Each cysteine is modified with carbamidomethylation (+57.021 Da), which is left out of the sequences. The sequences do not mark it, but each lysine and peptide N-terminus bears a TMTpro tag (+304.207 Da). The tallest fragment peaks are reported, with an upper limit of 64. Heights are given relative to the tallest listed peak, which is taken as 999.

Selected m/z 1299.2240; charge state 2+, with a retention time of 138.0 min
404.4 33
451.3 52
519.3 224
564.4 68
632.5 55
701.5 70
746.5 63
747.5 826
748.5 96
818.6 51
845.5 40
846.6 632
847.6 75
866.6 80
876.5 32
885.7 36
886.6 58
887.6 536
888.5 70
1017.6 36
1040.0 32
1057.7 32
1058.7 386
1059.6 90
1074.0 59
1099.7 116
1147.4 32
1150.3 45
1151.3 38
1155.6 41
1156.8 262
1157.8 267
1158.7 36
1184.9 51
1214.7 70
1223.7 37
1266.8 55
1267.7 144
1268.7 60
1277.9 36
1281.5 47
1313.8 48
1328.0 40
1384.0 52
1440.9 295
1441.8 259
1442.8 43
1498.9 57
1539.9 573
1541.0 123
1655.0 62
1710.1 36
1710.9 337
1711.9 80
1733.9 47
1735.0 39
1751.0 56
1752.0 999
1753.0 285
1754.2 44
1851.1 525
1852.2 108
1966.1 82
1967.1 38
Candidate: VDIDVPDVGVQGPDWHLK
Match probability: 99%
Modifications: only the fixed ones; Matched intensity: 86%; Cleavages seen: 16 of 17; Source protein: Neuroblast differentiation-associated protein AHNAK (AHNAK, Q09666); Taxon: Homo sapiens; Observed mass: 2596.433 Da; Specificity: one end was not made by the enzyme; Order taken from the database: P13-D14
Fragment assignments:
ion	m/z
y1	451.3
y2	564.4
y3	701.5
y4	887.6
y6	1099.7
y7	1156.8
y9	1384.0
y10	1440.9
y11	1539.9
y12	1655.0
y13	1752.0
y13^2	876.5
y14	1851.1
y15	1966.1
b1	404.4
b2	519.3
b3	632.5
b4	747.5
b5	846.6
b7	1058.7
b8	1157.8
b9	1214.7
b10	1313.8
b12	1498.9
b14	1710.9
b16^2	1017.6
y8-18	1266.8
y8-17	1267.7
a5	818.6
b4+i	748.5
b5+i	847.6
y4+i	888.5
b7+i	1059.6
b8+i	1158.7
y8-17+i	1268.7
y11+i	1541.0
b14+i	1711.9
y13+i	1753.0
y14+i	1852.2
y15+i	1967.1

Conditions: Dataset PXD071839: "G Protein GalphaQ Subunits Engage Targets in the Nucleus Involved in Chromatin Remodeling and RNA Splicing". The sample material stems from Homo sapiens. Biotin labeling (500 µM, 1 h), streptavidin pulldown, on-bead trypsin digestion, TMT10plex labeling, high-pH reversed-phase fractionation into 8 fractions; nano-LC C18 on Orbitrap Fusion with multinotch SPS-MS3; Proteome Discoverer 2.4. Digested with trypsin. Precursors were fragmented using CID; instrument: Orbitrap Fusion. MS2 resolution: low (0.5 m/z tolerance).